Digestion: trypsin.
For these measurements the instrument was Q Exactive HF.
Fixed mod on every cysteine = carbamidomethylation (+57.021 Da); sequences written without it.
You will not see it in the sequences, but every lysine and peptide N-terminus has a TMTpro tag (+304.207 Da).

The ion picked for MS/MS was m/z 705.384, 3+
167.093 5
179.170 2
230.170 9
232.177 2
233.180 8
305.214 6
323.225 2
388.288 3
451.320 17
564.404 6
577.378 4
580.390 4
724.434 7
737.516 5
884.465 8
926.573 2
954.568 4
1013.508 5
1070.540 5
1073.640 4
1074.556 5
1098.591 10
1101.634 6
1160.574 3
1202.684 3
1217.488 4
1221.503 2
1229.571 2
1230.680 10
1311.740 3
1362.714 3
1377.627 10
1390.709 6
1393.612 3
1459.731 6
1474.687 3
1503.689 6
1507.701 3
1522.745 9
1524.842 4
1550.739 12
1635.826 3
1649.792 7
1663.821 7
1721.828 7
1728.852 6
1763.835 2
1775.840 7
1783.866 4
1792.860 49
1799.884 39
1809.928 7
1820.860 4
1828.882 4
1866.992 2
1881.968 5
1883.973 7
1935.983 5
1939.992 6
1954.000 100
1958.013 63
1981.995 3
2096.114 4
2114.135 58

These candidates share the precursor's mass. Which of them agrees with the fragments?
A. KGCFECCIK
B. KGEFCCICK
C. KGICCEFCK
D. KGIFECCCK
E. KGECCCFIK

A, that is, KGCFECCIK. Matched b and y ions stand at 14 for A, 8 for B, 4 for C, 4 for D and 6 for E.

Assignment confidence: 0.99
Identified fragments: 305.21 is whole tag, 451.32 is y1, 564.40 is y2, 724.43 is y3, 737.52 is b1, 884.47 is y4, 926.57 is a3, 954.57 is b3, 1013.51 is y5, 1073.64 is a4, 1101.63 is b4, 1160.57 is y6, 1202.68 is a5, 1230.68 is b5, 1362.71 is a6, 1377.63 is y8, 1390.71 is b6, 1522.75 is a7, 1550.74 is b7, 1635.83 is a8, 1663.82 is b8, 2114.14 is p